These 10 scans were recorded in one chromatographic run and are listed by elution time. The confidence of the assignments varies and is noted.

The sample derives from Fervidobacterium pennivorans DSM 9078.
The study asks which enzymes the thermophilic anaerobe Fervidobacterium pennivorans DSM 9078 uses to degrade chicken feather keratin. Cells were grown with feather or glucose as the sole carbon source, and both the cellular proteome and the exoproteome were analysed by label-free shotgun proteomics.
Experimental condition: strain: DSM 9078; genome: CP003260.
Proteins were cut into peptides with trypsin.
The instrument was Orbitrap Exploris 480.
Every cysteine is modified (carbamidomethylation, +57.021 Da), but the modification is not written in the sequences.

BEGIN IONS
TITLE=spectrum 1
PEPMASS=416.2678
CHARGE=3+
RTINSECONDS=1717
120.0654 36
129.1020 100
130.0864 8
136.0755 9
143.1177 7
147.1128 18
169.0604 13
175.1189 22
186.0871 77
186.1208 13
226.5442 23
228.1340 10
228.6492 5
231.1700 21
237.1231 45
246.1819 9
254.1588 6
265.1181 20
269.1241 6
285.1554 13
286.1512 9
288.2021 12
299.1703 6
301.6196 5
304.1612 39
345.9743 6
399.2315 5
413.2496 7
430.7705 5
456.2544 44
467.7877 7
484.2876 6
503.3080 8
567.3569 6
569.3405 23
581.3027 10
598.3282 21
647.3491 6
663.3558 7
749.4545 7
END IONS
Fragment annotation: 147.11 = y1, 246.18 = y2, 749.45 = y6, 467.79 = y8^2, 503.31 = y9^2, 567.36 = y10^2, 129.10 = y1-H2O, 130.09 = y1-NH3, 430.77 = y7-NH3^2, 136.08 = imm(Y)
Proposed peptide: LKAGKYNIIVK
Estimated confidence: probable, 90%
Precursor mass error: +0.5 ppm
Share of listed intensity explained: 25%
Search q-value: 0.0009
Measured neutral mass: 1245.782 Da

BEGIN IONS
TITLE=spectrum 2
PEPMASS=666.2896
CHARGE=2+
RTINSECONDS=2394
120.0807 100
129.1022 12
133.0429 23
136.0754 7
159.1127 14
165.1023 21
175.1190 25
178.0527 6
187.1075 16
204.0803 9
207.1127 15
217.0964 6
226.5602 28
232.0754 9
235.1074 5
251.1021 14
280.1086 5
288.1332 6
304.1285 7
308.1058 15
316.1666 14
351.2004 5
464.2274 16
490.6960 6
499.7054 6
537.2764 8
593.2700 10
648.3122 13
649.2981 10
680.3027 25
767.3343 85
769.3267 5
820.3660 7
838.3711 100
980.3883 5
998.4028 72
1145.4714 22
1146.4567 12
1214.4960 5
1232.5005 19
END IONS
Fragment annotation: 175.12 = y1, 464.23 = y4, 593.27 = y5, 680.30 = y6, 767.33 = y7, 838.37 = y8, 998.40 = y9, 499.71 = y9^2, 1145.47 = y10, 1232.50 = y11, 187.11 = b2, 820.37 = y8-H2O, 980.39 = y9-H2O, 490.70 = y9-H2O^2, 1214.50 = y11-H2O, 316.17 = b3-H2O, 159.11 = a2, 204.08 = int CA-CO, 207.11 = int SF-CO, 217.10 = int SF-H2O, 232.08 = int CA, 235.11 = int SF, 280.11 = int FC-CO, 308.11 = int FC, 120.08 = imm(F), 133.04 = imm(C(cam))
Proposed peptide: VSFCASSESAMR
Estimated confidence: secure, 99%
Precursor mass error: +0.1 ppm
Share of listed intensity explained: 81%
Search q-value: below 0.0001
Measured neutral mass: 1330.565 Da

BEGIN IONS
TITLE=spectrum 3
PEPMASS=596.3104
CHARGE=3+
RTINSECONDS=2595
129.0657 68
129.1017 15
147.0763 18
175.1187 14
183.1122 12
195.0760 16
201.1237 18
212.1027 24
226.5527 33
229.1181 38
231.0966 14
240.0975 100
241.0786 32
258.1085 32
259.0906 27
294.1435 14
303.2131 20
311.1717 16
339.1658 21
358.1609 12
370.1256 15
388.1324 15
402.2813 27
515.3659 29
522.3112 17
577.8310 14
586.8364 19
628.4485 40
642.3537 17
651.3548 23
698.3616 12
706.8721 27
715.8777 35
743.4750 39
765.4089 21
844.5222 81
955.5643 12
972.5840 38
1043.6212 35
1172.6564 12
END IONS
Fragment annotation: 303.21 = y2, 402.28 = y3, 515.37 = y4, 628.45 = y5, 743.48 = y6, 844.52 = y7, 972.58 = y8, 1043.62 = y9, 522.31 = y9^2, 1172.66 = y10, 586.84 = y10^2, 651.35 = y11^2, 715.88 = y12^2, 765.41 = y13^2, 258.11 = b2, 129.10 = y1-H2O, 955.56 = y8-NH3, 577.83 = y10-H2O^2, 642.35 = y11-H2O^2, 706.87 = y12-H2O^2, 240.10 = b2-H2O, 241.08 = b2-NH3, 339.17 = b3-H2O, 201.12 = int VE-CO, 229.12 = int VE, 231.10 = int EE-CO, 259.09 = int EE, 358.16 = int VEE, 370.13 = int EEE-H2O, 388.13 = int EEE
Proposed peptide: EQVEEEAQTDLIVRK
Estimated confidence: secure, 99%
Precursor mass error: -0.8 ppm
Share of listed intensity explained: 79%
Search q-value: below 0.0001
Measured neutral mass: 1785.909 Da

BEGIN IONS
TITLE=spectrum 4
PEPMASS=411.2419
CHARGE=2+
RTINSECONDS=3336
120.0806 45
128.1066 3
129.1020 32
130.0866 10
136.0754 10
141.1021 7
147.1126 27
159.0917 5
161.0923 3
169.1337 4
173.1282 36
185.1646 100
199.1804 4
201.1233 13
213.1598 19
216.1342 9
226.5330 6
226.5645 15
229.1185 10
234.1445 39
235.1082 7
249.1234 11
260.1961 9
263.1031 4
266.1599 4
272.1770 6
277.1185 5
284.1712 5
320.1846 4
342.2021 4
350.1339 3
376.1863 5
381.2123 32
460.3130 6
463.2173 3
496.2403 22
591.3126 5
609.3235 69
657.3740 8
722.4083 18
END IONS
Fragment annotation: 147.11 = y1, 234.14 = y2, 381.21 = y3, 496.24 = y4, 609.32 = y5, 722.41 = y6, 213.16 = b2, 129.10 = y1-H2O, 130.09 = y1-NH3, 216.13 = y2-H2O, 591.31 = y5-H2O, 185.16 = a2, 201.12 = int LD-CO, 229.12 = int LD, 235.11 = int FS, 263.10 = int DF, 342.20 = int ILD, 350.13 = int DFS, 376.19 = int LDF, 463.22 = int LDFS, 120.08 = imm(F)
Proposed peptide: VILDFSK
Estimated confidence: secure, 98%
Precursor mass error: -0.3 ppm
Share of listed intensity explained: 76%
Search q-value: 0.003
Measured neutral mass: 820.469 Da

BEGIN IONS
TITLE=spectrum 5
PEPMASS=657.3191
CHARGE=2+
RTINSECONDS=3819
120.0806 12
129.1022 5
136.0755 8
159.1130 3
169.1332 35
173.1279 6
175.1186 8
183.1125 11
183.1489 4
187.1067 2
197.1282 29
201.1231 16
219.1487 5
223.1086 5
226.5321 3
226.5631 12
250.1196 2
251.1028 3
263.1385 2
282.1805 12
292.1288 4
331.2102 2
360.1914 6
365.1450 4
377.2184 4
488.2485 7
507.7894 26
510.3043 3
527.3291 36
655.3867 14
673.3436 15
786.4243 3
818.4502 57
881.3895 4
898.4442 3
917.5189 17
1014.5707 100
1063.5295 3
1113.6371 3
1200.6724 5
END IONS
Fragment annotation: 175.12 = y1, 673.34 = y6, 786.42 = y7, 1063.53 = y9, 251.10 = b2, 365.15 = b3, 223.11 = a2, 136.08 = imm(Y)
Proposed peptide: SYNYLPAICGR
Estimated confidence: probable, 90%
Precursor mass error: +0.2 ppm
Share of listed intensity explained: 10%
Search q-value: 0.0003
Measured neutral mass: 1312.624 Da

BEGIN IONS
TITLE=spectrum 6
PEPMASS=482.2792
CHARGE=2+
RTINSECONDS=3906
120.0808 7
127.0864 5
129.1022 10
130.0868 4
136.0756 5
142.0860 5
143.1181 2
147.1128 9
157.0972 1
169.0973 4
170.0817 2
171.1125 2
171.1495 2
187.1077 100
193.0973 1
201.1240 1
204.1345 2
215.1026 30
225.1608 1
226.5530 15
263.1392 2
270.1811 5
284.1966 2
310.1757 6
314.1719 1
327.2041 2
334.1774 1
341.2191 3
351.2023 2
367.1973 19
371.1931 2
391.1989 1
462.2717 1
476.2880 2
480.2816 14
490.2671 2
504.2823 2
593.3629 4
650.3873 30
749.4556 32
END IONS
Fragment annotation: 147.11 = y1, 310.18 = y2, 367.20 = y3, 480.28 = y4, 593.36 = y5, 650.39 = y6, 749.46 = y7, 215.10 = b2, 314.17 = b3, 371.19 = b4, 129.10 = y1-H2O, 130.09 = y1-NH3, 462.27 = y4-H2O, 187.11 = a2, 143.12 = int GI-CO, 157.10 = int VG, 171.11 = int GI, 270.18 = int VGI, 284.20 = int GII, 334.18 = int IGY, 341.22 = int GIIG, 136.08 = imm(Y)
Proposed peptide: DVVGIIGYK
Estimated confidence: secure, 99%
Precursor mass error: +0.2 ppm
Share of listed intensity explained: 83%
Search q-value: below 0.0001
Measured neutral mass: 962.544 Da

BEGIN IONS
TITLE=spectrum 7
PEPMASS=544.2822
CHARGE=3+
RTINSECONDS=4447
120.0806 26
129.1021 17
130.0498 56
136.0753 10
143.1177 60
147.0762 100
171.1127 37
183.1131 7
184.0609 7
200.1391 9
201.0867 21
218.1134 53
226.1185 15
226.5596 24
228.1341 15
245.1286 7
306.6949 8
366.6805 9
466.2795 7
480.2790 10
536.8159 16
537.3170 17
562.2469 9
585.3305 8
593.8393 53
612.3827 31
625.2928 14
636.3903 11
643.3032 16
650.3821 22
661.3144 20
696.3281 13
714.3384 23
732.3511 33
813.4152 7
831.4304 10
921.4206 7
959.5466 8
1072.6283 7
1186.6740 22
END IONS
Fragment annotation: no assignments
Proposed peptide: none found
Measured neutral mass: 1629.825 Da

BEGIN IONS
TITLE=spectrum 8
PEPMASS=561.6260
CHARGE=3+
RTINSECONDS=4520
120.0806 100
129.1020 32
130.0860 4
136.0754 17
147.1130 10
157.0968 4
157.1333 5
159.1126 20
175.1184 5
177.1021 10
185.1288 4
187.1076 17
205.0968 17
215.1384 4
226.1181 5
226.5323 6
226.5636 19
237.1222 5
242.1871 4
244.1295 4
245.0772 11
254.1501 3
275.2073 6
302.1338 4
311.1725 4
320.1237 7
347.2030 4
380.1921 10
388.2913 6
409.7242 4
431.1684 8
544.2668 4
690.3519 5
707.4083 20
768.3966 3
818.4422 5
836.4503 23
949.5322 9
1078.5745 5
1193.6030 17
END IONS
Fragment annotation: 147.11 = y1, 275.21 = y2, 388.29 = y3, 707.41 = y6, 836.45 = y7, 949.53 = y8, 1078.57 = y9, 1193.60 = y10, 690.35 = y12^2, 768.40 = y14^2, 205.10 = b2, 129.10 = y1-H2O, 130.09 = y1-NH3, 818.44 = y7-H2O, 409.72 = y7-H2O^2, 177.10 = a2, 157.10 = int GV, 159.11 = int VS-CO, 187.11 = int VS, 226.12 = int GVS-H2O, 242.19 = int LK, 244.13 = int GVS, 245.08 = int DE, 302.13 = int SVD, 320.12 = int FGD, 120.08 = imm(F)
Proposed peptide: FGVSVDEIEFGDLKK
Estimated confidence: secure, 99%
Precursor mass error: -0.1 ppm
Share of listed intensity explained: 78%
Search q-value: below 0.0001
Measured neutral mass: 1681.856 Da

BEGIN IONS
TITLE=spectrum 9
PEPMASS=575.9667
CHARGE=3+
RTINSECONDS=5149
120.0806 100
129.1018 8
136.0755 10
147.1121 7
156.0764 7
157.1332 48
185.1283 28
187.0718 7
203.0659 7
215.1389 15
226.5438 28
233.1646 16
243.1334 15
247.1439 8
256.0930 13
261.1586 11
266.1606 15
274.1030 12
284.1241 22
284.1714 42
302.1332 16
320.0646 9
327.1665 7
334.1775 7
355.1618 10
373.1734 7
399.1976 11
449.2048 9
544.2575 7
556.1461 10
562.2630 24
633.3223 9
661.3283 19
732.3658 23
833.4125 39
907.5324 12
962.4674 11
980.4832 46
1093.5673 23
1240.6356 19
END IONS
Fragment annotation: 147.11 = y1, 284.17 = y2, 399.20 = y3, 562.26 = y4, 661.33 = y5, 732.37 = y6, 833.41 = y7, 980.48 = y8, 1093.57 = y9, 1240.64 = y10, 185.13 = b2, 633.32 = b6, 129.10 = y1-H2O, 266.16 = y2-H2O, 962.47 = y8-H2O, 157.13 = a2, 187.07 = int AD, 203.07 = int DS, 233.16 = int FL-CO, 247.14 = int VF, 256.09 = int ADS-H2O, 261.16 = int FL, 274.10 = int ADS, 284.12 = int DSV-H2O, 302.13 = int DSV, 334.18 = int SVF, 373.17 = int ADSV, 449.20 = int DSVF, 120.08 = imm(F), 136.08 = imm(Y)
Proposed peptide: IADSVFLFTAVYDHK
Estimated confidence: secure, 99%
Precursor mass error: +0.5 ppm
Share of listed intensity explained: 84%
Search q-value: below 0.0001
Measured neutral mass: 1724.878 Da

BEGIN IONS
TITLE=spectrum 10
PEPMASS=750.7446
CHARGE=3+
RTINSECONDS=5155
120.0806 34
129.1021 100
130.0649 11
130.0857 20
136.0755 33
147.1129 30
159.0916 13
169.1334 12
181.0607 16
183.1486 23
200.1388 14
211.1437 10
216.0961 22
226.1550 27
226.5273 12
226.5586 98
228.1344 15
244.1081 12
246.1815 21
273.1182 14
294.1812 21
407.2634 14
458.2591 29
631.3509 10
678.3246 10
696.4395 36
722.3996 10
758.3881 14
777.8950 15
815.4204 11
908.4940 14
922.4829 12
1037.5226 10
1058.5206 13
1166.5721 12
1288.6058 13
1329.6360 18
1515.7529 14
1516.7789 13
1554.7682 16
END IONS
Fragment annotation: 147.11 = y1, 294.18 = y2, 407.26 = y3, 722.40 = y6, 908.49 = y7, 1037.52 = y8, 1166.57 = y9, 1329.64 = y10, 1554.77 = y12, 777.90 = y12^2, 696.44 = b6, 922.48 = b15^2, 129.10 = y1-H2O, 130.09 = y1-NH3, 226.16 = b4-H2O^2, 200.14 = int LN-CO, 228.13 = int LN, 120.08 = imm(F), 136.08 = imm(Y), 159.09 = imm(W)
Proposed peptide: KLNLQVPKYEEWTVDLFK
Estimated confidence: secure, 99%
Precursor mass error: +1.1 ppm
Share of listed intensity explained: 55%
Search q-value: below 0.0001
Measured neutral mass: 2249.212 Da